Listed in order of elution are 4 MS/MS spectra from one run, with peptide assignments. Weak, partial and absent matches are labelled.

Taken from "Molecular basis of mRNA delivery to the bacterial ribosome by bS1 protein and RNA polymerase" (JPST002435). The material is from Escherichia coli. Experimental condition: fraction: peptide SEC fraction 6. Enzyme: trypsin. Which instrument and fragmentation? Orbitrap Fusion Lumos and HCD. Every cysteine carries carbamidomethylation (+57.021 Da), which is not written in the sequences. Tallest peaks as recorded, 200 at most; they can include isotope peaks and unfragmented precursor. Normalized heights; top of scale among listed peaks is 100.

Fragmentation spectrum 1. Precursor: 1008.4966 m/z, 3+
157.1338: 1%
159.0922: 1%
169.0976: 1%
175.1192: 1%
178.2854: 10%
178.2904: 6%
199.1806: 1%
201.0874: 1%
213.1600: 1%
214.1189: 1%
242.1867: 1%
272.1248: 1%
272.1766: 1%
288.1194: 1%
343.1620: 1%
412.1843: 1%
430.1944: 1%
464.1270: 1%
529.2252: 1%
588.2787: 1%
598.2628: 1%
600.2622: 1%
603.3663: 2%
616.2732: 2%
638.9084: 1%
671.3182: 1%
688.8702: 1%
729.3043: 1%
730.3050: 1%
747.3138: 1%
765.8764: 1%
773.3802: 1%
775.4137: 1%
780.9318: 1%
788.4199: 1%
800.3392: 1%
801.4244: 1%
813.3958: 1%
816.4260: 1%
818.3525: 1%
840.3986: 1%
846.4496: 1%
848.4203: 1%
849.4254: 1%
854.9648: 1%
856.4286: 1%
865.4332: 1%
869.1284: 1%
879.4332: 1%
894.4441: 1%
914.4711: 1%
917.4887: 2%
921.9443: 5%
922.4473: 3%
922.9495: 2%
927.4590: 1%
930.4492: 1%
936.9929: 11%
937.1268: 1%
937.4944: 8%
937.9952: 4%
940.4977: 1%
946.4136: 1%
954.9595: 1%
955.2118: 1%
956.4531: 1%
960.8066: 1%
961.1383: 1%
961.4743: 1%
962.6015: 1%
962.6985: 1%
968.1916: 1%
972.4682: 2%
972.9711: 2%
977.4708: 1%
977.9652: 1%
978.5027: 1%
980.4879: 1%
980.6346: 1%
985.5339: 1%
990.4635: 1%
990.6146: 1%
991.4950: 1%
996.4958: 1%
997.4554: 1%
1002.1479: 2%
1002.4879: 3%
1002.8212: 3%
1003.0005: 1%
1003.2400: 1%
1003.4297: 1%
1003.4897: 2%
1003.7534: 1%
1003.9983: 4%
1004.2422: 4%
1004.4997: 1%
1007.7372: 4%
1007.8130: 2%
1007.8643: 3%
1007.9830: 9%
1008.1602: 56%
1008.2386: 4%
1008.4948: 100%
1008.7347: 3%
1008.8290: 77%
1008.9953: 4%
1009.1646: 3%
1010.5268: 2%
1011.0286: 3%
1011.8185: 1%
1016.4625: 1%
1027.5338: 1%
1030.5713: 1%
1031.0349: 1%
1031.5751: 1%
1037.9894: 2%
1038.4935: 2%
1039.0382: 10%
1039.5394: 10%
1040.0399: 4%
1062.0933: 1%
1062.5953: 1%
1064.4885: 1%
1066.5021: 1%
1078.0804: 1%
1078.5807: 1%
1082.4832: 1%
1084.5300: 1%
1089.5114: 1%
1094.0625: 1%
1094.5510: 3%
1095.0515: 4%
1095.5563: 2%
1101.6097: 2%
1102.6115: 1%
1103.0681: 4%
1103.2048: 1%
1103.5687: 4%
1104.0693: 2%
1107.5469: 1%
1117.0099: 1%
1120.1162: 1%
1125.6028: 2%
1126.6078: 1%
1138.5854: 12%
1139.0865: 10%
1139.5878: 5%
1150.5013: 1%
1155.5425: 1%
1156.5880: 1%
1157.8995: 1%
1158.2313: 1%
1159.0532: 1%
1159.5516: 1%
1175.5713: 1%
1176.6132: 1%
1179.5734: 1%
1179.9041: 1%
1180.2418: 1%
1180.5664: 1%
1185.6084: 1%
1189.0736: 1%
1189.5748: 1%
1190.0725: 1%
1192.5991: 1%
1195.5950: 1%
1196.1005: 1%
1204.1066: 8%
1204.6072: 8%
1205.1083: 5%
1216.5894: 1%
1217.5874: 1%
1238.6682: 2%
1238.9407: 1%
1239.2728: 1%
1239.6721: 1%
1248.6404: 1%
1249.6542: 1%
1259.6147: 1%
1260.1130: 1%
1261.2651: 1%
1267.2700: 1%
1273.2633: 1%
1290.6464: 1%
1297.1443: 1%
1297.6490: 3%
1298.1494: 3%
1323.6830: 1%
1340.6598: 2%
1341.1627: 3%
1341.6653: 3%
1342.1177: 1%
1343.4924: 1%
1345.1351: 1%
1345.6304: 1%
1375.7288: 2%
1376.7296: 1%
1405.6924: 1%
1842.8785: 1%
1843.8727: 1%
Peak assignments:
y1 175.1192
y5 603.3663
y7 775.4137
y8 846.4496
y9 917.4887
y10 1030.5713
y11 1101.6097
y12 1238.6682
y13 1375.7288
y18^2+ 936.9929
y19^2+ 1010.5268
y20^2+ 1039.0382
y21^2+ 1103.0681
y22^2+ 1138.5854
y23^2+ 1204.1066
y24^2+ 1297.1443
y25^2+ 1340.6598
y26^3+ 937.1268
y27^3+ 960.8066
b3 214.1189
b4 343.1620
b5 430.1944
b6 616.2732
b7 747.3138
b8 818.3525
b9 946.4136
b10 1003.4297
b11 1150.5013
y21-H2O^2+ 1094.0625
y21-NH3^2+ 1094.5510
y23-NH3^2+ 1195.5950
b5-H2O 412.1843
b6-H2O 598.2628
b7-H2O 729.3043
b8-H2O 800.3392
a6 588.2787
p^3+ 1008.1602
internal AE 201.0874
internal AAE 272.1248
internal AES 288.1194
immonium W 159.0922
b7-H2O isotope 730.3050
y18^2+ isotope 937.4944
y18^2+ 2nd isotope 937.9952
y27^3+ isotope 961.1383
y27^3+ 2nd isotope 961.4743
p^3+ isotope 1008.4948
p^3+ 2nd isotope 1008.8290
p^3+ 3rd isotope 1009.1646
y19^2+ isotope 1011.0286
y10 isotope 1031.5751
y20^2+ isotope 1039.5394
y20^2+ 2nd isotope 1040.0399
y21-NH3^2+ isotope 1095.0515
y21-NH3^2+ 2nd isotope 1095.5563
y11 isotope 1102.6115
y21^2+ isotope 1103.5687
y21^2+ 2nd isotope 1104.0693
y22^2+ isotope 1139.0865
y22^2+ 2nd isotope 1139.5878
y23-NH3^2+ isotope 1196.1005
y23^2+ isotope 1204.6072
y23^2+ 2nd isotope 1205.1083
y12 isotope 1239.6721
y24^2+ isotope 1297.6490
y24^2+ 2nd isotope 1298.1494
y25^2+ isotope 1341.1627
y25^2+ 2nd isotope 1341.6653
y13 isotope 1376.7296
Ranking: {"AAAESWMAQGFPSEAIHHALAAGDALMLR via the M+1 peak": "high"}

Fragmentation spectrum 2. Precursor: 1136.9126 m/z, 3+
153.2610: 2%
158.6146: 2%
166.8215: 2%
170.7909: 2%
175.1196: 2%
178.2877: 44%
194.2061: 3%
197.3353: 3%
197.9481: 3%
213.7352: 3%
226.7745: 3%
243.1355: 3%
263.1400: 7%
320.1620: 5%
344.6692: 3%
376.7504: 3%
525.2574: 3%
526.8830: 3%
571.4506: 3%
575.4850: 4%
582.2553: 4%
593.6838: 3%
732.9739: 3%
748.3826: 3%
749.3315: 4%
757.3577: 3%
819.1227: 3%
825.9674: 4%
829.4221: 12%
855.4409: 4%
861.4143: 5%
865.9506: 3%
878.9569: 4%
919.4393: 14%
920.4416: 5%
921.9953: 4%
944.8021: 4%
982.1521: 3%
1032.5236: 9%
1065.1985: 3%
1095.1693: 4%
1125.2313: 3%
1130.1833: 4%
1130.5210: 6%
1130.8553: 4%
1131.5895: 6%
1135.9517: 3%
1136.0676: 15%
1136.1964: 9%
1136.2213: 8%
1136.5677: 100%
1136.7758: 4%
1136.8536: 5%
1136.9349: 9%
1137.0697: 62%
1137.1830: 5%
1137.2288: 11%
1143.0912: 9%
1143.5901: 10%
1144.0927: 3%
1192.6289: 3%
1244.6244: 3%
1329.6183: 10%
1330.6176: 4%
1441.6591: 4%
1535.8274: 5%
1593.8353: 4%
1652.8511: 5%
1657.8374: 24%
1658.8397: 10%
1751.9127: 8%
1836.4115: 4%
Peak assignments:
y1 175.1196
y5 749.3315
y7 919.4393
y8 1032.5236
y9 1131.5895
y14 1657.8374
y14^2+ 829.4221
y15^2+ 878.9569
b8 861.4143
b13 1329.6183
b16 1652.8511
b17 1751.9127
y7-CH4SO 855.4409
y14-CH4SO 1593.8353
b7-NH3 757.3577
y7 isotope 920.4416
b13 isotope 1330.6176
y14 isotope 1658.8397
Ranking: {"MSTNNILSPANGEPIIVPSQDVVLGLYYM[+15.9949]TR": "fairly high"}

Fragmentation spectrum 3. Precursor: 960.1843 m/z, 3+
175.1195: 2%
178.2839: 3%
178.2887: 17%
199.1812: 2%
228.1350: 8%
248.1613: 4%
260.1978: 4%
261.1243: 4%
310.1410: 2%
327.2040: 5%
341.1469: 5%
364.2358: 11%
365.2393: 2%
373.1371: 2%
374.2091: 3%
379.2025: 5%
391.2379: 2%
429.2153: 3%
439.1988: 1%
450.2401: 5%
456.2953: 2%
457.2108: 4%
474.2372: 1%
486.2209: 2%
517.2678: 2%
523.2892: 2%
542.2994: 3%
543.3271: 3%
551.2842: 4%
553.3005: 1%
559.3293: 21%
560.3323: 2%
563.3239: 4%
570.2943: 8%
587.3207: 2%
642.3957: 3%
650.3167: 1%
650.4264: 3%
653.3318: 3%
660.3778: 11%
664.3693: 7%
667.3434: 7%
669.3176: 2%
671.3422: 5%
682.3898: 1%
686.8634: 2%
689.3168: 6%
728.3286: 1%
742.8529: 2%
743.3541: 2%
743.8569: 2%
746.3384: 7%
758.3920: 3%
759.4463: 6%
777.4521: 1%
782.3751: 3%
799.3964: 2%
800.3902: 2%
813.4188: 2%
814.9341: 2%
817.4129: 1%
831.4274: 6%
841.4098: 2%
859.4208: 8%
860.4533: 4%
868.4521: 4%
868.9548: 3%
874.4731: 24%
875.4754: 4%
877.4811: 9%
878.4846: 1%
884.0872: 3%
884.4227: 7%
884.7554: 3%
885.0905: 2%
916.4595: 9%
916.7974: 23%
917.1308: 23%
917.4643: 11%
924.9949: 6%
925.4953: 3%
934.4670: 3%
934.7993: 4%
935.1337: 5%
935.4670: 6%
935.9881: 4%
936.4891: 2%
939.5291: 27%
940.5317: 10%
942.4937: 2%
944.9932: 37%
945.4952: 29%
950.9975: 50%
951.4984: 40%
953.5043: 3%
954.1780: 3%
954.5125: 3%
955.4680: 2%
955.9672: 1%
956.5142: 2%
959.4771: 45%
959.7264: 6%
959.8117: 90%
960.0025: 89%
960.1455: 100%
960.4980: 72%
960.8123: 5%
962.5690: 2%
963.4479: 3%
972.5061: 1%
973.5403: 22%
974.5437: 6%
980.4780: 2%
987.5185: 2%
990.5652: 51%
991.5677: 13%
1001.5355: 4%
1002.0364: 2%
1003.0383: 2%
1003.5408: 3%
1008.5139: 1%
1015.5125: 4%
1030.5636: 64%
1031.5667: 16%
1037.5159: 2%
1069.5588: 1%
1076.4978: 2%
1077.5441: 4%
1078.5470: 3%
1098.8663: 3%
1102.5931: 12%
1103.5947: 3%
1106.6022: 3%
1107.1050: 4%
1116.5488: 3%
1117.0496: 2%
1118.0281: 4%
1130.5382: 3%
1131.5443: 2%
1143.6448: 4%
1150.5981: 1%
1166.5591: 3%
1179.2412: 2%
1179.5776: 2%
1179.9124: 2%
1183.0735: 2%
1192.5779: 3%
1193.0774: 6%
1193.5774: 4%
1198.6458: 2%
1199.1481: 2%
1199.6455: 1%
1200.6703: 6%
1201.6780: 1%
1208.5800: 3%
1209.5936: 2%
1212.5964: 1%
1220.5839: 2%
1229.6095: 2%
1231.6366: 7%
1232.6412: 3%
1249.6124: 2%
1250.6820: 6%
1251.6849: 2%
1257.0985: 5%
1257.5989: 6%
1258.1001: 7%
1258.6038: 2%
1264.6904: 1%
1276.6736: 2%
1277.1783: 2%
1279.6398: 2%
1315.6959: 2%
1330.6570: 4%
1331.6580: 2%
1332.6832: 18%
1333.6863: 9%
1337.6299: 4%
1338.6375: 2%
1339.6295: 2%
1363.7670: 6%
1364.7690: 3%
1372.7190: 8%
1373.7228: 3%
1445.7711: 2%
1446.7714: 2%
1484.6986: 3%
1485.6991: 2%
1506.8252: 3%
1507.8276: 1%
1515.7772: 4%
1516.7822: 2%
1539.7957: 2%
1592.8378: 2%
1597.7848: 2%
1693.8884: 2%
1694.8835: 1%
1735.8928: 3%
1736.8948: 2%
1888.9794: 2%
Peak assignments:
y2 260.1978
y3 391.2379
y5 559.3293
y6 660.3778
y7 759.4463
y8 874.4731
y9 973.5403
y10 1030.5636
y11 1143.6448
y12 1200.6703
y13 1315.6959
y14 1372.7190
y14^2+ 686.8634
y15 1515.7772
y15^2+ 758.3920
y16^2+ 814.9341
y18 1888.9794
y18^2+ 944.9932
y19^2+ 1001.5355
y21^2+ 1106.6022
y24^2+ 1276.6736
b2 228.1350
b3 327.2040
b5 553.3005
b6 667.3434
b8 877.4811
b9 990.5652
b11 1250.6820
b12 1363.7670
b13 1506.8252
b16 1735.8928
y3-NH3 374.2091
y5-NH3 542.2994
y9-NH3 956.5142
y11-H2O^2+ 563.3239
y18-H2O^2+ 935.9881
b6-NH3 650.3167
b8-NH3 860.4533
a9 962.5690
p-H2O^3+ 954.1780
internal PY 261.1243
internal PEN 341.1469
internal E[+14.0157]GDG 373.1371
internal PYIE[+14.0157] 517.2678
internal PENPI 551.2842
internal PENPII 664.3693
internal PYIE[+14.0157]GD 689.3168
y5 isotope 560.3323
y8 isotope 875.4754
b8 isotope 878.4846
y18-H2O^2+ isotope 936.4891
y18^2+ isotope 945.4952
p-H2O^3+ isotope 954.5125
y9 isotope 974.5437
b9 isotope 991.5677
y19^2+ isotope 1002.0364
y10 isotope 1031.5667
y21^2+ isotope 1107.1050
y12 isotope 1201.6780
b11 isotope 1251.6849
y24^2+ isotope 1277.1783
b12 isotope 1364.7690
y14 isotope 1373.7228
b13 isotope 1507.8276
y15 isotope 1516.7822
b16 isotope 1736.8948
Ranking: {"LNVPENPIIPYIE[+14.0157]GDGIGVDVTPAMLK": "fairly high"}

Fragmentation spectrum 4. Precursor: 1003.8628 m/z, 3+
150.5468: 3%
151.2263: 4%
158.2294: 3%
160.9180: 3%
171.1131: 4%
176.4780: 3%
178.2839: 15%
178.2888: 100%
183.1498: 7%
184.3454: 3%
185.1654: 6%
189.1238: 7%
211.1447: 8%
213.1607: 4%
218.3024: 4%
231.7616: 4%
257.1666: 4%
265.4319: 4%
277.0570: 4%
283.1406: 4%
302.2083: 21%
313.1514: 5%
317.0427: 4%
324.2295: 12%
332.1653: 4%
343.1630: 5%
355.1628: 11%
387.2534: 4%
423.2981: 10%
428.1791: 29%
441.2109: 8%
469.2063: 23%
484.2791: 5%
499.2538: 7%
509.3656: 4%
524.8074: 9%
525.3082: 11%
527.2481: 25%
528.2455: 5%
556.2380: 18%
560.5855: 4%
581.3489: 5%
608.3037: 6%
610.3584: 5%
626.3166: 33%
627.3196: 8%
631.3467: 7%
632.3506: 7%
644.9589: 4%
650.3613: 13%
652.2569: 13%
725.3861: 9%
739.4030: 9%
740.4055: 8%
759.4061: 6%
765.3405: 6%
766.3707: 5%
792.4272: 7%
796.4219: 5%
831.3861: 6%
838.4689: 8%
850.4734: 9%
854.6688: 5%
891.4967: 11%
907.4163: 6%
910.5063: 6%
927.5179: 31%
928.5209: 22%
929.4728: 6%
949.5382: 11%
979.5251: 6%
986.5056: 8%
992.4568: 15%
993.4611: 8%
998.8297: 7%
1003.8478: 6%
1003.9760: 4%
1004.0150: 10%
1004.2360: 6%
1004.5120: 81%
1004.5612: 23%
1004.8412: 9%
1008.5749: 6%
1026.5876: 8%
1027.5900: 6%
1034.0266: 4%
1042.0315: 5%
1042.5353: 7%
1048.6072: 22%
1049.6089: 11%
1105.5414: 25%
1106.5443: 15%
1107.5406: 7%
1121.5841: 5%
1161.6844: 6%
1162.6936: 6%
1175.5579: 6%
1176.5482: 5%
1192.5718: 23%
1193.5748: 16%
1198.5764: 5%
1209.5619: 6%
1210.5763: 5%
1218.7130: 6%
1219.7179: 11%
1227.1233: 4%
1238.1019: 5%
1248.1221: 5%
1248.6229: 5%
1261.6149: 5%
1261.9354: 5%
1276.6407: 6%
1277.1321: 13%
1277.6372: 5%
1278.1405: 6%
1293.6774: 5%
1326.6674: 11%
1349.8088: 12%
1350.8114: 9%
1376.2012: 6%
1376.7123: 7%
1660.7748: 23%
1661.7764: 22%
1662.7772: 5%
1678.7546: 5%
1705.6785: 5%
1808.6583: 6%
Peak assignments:
y2 189.1238
y3 302.2083
y9 927.5179
y10 1026.5876
y13 1349.8088
b3 332.1653
b9 992.4568
b10 1105.5414
b11 1192.5718
b16 1660.7748
y2-H2O 171.1131
y10-H2O 1008.5749
b11-NH3 1175.5579
internal PAN 283.1406
internal PSQ 313.1514
internal PII 324.2295
internal QDV 343.1630
internal PIIV 423.2981
internal PSQD 428.1791
internal PANGE 469.2063
internal PSQDV 527.2481
internal PSQDVV 626.3166
internal PSQDVV isotope 627.3196
y9 isotope 928.5209
b9 isotope 993.4611
y10 isotope 1027.5900
b10 isotope 1106.5443
b10 2nd isotope 1107.5406
b11 isotope 1193.5748
y13 isotope 1350.8114
b16 isotope 1661.7764
b16 2nd isotope 1662.7772
Ranking: {"ALM[+15.9949]MSTNNILSPANGEPIIVPSQDVVLGL": "medium", "ALMM[+15.9949]STNNILSPANGEPIIVPSQDVVLGL": "very low"}